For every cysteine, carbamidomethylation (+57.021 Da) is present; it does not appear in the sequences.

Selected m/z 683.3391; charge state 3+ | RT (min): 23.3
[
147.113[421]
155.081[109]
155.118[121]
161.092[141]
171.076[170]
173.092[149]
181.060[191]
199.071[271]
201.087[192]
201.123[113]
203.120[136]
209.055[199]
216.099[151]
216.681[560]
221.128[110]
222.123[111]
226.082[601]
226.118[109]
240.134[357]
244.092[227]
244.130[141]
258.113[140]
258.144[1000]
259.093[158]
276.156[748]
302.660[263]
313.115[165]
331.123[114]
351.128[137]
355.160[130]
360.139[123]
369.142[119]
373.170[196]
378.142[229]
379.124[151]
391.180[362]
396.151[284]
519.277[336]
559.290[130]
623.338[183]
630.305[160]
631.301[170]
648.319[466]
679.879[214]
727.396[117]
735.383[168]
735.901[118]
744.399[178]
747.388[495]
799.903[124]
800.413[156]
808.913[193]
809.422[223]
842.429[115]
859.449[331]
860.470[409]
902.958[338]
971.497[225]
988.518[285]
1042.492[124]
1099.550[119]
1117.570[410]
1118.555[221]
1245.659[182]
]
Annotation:
147.113	y1
216.099	a2
226.082	b2-H2O
244.092	b2
244.130	internal KD
258.144	y2-H2O
259.093	internal EE
276.156	y2
313.115	b3-H2O
331.123	b3
360.139	internal TEE
373.170	y3-H2O
391.180	y3
519.277	y4
559.290	y9^2+
623.338	y10^2+
630.305	y5-H2O
648.319	y5
679.879	y11^2+
744.399	y12^2+
747.388	y6
800.413	y13-NH3^2+
808.913	y13^2+
859.449	y14^2+
860.470	y7
902.958	y15^2+
971.497	y8-NH3
988.518	y8
1099.550	y9-H2O
1117.570	y9
1245.659	y10
Suggested sequence: ENSTEELKEQLVEKDEK
Probability correct: 0.99
Theoretical neutral mass: 2046.9957 Da; Precursor mass error: -0.1 ppm; Intensity explained: 61%; Source protein: Nonmuscle myosin II heavy chain (EmuJ_000250300, A0A087W258); Location: 745-761; Precursor neutral mass: 2046.995 Da; Order taken from the database: E1-N2

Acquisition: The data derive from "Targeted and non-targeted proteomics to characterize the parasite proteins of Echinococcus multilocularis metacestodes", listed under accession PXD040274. The biological source of the sample is Echinococcus multilocularis. Experimental condition: material: metacestode vesicle tissue; method: nanoLC C18, Q Exactive, data-dependent label-free. Protein cleavage by trypsin. Fragmentation | HCD.